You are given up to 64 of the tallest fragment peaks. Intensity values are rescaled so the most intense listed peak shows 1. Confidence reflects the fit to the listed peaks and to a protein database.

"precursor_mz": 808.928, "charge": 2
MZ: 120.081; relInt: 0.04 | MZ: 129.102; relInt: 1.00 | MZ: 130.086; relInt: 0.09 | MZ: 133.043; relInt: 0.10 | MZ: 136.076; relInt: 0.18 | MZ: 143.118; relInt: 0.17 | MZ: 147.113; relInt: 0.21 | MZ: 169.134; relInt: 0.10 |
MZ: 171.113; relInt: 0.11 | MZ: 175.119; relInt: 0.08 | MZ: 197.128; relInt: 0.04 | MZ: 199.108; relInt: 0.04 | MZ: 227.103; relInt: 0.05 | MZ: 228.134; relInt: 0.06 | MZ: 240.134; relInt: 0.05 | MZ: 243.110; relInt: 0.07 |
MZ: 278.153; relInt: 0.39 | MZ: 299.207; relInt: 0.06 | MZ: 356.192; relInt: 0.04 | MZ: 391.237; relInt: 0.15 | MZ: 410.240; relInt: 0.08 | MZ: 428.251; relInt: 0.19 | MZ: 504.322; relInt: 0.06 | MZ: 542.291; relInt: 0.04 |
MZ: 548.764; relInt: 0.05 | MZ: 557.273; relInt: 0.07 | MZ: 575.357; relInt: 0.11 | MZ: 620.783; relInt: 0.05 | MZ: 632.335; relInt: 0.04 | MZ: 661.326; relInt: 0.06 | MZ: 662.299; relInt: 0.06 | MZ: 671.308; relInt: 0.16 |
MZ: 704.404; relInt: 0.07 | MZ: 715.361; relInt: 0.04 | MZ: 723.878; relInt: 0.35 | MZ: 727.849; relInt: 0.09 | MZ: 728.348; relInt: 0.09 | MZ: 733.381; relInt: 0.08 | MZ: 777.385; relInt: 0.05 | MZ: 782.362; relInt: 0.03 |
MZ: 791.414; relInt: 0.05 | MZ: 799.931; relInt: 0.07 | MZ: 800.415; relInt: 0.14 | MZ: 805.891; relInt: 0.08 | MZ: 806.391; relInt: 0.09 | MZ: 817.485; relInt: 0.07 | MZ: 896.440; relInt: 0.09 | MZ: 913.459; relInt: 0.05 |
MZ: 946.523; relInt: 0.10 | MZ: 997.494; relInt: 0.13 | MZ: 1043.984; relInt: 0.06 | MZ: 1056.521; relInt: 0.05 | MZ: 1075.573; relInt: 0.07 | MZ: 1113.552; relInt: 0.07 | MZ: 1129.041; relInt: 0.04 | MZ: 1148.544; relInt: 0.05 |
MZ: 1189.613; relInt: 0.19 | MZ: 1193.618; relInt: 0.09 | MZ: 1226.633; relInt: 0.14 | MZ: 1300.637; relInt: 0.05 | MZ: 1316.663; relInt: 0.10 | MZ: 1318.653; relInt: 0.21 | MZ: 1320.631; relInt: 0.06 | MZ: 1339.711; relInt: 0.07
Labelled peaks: 129.102 -> y1-18, 130.086 -> y1-17, 143.118 -> a2, 147.113 -> y1, 171.113 -> b2, 278.153 -> y2, 299.207 -> b3, 391.237 -> y3, 410.240 -> b4-18, 428.251 -> b4, 504.322 -> y4, 542.291 -> b5, 548.764 -> b10-17(2+), 557.273 -> b10(2+), 575.357 -> y5, 704.404 -> y6, 715.361 -> y12-17(2+), 723.878 -> y12(2+), 782.362 -> b7-18, 799.931 -> precursor-18(2+), 800.415 -> precursor-17(2+), 817.485 -> y7, 896.440 -> b8-17, 913.459 -> b8, 946.523 -> y8, 1075.573 -> y9, 1113.552 -> b10, 1189.613 -> y10, 1226.633 -> b11, 1300.637 -> y11-18, 1318.653 -> y11, 1339.711 -> b12
Peptide call: GLKENEELEALIMK (0.99)
Formula: C70H121N17O24S
Cleavages seen: 12 of 13
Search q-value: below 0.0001
Neutral mass: 1615.841 Da
Residues whose order the peaks leave open: G1-L2

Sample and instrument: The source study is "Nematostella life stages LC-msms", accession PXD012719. Source species: Nematostella vectensis. Peptides were produced with trypsin as the protease. MS instrument: Q Exactive | fragmentation: HCD.